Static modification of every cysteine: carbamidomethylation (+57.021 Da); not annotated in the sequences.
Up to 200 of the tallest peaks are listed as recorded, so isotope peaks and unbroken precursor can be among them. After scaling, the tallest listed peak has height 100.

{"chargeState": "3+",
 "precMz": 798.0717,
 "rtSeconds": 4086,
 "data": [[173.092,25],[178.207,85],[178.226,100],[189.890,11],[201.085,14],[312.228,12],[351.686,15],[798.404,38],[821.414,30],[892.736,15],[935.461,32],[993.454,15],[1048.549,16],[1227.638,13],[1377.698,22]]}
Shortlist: {"AESDGSLLLESK[+114.0429]INPNTAYQK": 0.90}
Modified residues: a diglycine remnant of ubiquitin on K12
Calculated mass: 2391.1918 Da
Precursor mass error: +0.6 ppm
Explained intensity: 32%
Bond coverage: 5 of 20
Residues the ladder does not order: A1-E2, S3-E10, S11-K12, P15-K21
Annotation:
935.461  y8
821.414  y7
173.092  a2
1377.698  y11
1048.549  y9
201.085  b2

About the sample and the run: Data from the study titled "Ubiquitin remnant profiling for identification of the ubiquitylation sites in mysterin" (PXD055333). Material from Homo sapiens was analysed. Proteolysis: trypsin. For these measurements the instrument was Orbitrap Fusion Lumos and fragmentation was done by HCD.